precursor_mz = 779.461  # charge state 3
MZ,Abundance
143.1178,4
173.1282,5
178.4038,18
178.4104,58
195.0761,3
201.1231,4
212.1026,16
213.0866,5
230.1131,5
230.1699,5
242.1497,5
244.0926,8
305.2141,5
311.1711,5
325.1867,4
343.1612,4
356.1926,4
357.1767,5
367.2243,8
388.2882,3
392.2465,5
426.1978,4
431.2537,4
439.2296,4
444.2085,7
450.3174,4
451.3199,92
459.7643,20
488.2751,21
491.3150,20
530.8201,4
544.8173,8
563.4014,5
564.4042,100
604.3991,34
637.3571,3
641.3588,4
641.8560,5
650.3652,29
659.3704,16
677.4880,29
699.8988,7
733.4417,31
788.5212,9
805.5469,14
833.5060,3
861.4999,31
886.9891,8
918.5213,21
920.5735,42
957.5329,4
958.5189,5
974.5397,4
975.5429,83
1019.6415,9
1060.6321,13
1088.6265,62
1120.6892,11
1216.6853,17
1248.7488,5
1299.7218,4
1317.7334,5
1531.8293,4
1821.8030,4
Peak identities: 451.3199 y1 +K[TMTpro], 564.4042 y2 +I, 677.4880 y3 +L, 805.5469 y4 +Q, 920.5735 y5 +D, 1019.6415 y6 +V, 1120.6892 y7 +T, 1248.7488 y8 +Q, 392.2465 b1 +[TMTpro]-S, 491.3150 b2 +V, 604.3991 b3 +I, 733.4417 b4 +E, 861.4999 b5 +Q, 918.5213 b6 +G, 975.5429 b7 +G, 1088.6265 b8 +I, 1216.6853 b9 +Q, 1317.7334 b10 +T, 1531.8293 b12 +VD, 788.5212 y4-NH3, 957.5329 b7-H2O, 958.5189 b7-NH3, 1299.7218 b10-H2O, 833.5060 a5, 1060.6321 a8, 173.1282 internal TV-CO, 201.1231 internal TV, 212.1026 internal QT-H2O, 230.1131 internal QT, 242.1497 internal IQ, 244.0926 internal DQ, 343.1612 internal VDQ, 356.1926 internal QGGI, 357.1767 internal DQL, 444.2085 internal QTVD, 305.2141 whole tag
Possible identities: {"[TMTpro]-SVIEQGGIQTVDQLIK[TMTpro]": 0.99}
Modified residues: a TMTpro tag on the N-terminus and a TMTpro tag on K16
Monoisotopic mass: 2335.3608 Da
Backbone bonds with an ion: 15 of 15
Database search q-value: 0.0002
Protein match: Programmed cell death 6-interacting protein (PDCD6IP, Q8WUM4)
Species: Homo sapiens
Measured neutral mass: 2335.361 Da

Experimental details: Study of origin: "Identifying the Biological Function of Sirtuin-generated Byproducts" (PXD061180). The sample was taken from Homo sapiens. The sample was digested using trypsin. For these measurements the instrument was Orbitrap Fusion Lumos and fragmentation was done by HCD.